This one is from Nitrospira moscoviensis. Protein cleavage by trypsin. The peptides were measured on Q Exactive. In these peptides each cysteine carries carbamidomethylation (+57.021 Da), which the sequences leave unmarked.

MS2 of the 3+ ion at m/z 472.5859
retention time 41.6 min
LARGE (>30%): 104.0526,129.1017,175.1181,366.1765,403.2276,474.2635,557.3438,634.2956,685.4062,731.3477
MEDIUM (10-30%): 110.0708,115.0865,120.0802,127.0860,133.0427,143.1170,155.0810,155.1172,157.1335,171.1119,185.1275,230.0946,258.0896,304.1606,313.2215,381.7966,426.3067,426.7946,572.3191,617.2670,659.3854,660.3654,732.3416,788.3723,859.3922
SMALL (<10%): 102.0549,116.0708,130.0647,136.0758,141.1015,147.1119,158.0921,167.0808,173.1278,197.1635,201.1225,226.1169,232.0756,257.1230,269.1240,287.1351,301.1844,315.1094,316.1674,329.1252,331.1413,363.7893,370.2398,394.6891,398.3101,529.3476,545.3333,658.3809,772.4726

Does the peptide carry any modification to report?
None.

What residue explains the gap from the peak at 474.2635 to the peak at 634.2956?
A gap of 160.0321 fits cysteine (C) with carbamidomethylation, residue mass 160.0306.

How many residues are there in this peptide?
The peptide has 13 residues.

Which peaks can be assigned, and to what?
175.1181	y1 +R
304.1606	y2 +E
403.2276	y3 +V
474.2635	y4 +A
634.2956	y5 +C
731.3477	y6 +P
366.1765	y6++
788.3723	y7 +G
394.6891	y7++
859.3922	y8 +A
313.2215	b3 +KLA
426.3067	b4 +I
557.3438	b5 +M
685.4062	b7 +AG
158.0921	y1-NH3
287.1351	y2-NH3
617.2670	y5-NH3
398.3101	a4
529.3476	a5
127.0860	internal GP-CO
143.1170	internal AV-CO
155.0810	internal GP
157.1335	internal LA-CO
171.1119	internal AV
185.1275	internal LA
226.1169	internal AGP
230.0946	internal PC-CO
232.0756	internal CA
258.0896	internal PC
315.1094	internal GPC
316.1674	internal AIM
329.1252	internal PCA
331.1413	internal CAV
102.0549	imm E
104.0526	imm M
133.0427	imm C(cam)

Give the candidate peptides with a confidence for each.
KLAIMAGPCAVER 99%

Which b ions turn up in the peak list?
b3, b4, b5 and b7.

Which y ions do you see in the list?
y1, y2, y3, y4, y5, y6, y7 and y8.

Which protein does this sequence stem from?
Phospho-2-dehydro-3-deoxyheptonate aldolase (aroF, A0A0K2G860), residues 94 to 106.